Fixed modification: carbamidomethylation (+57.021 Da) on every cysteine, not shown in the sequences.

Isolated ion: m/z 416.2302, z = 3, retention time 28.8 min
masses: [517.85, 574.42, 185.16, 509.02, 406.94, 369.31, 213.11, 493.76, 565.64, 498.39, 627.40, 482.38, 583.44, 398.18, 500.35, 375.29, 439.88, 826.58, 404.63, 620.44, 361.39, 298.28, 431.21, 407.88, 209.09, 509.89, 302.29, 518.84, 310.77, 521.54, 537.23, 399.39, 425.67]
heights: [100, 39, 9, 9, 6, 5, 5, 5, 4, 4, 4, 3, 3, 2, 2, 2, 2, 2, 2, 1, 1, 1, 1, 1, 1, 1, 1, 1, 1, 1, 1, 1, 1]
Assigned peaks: y1 185.16; y3 369.31; y4 498.39; y5 627.40; y8 2+ 482.38; y9 2+ 517.85; y10 2+ 574.42; b2 213.11; b6 620.44; b7 2+ 375.29; b8 2+ 439.88; y9-H2O 2+ 509.02
Proposed peptide: VLAHAQEEAIR(+10) [99%]
PTMs: a heavy SILAC label on R11; Monoisotopic mass: 1245.6705 Da; Error: -1.4 ppm; Share of listed intensity explained: 82%; Bonds covered: 7 of 10; Protein match: ATP-dependent Clp protease ATP-binding subunit ClpC (clpC, Q99W78); Residues: 13-23; Organism: Staphylococcus aureus; Measured neutral mass: 1245.669 Da

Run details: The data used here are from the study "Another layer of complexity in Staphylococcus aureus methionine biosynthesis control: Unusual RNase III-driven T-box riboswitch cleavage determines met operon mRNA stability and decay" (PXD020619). Sample from Staphylococcus aureus subsp. aureus str. Newman. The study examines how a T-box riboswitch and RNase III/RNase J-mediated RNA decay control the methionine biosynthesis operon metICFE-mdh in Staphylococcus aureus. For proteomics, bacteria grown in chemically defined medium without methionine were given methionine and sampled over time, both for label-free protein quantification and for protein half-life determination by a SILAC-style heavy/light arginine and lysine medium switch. Enzymatic digestion was performed using trypsin. Fragmentation method: CID. Fragment masses are of low resolution, good to about 0.5 m/z.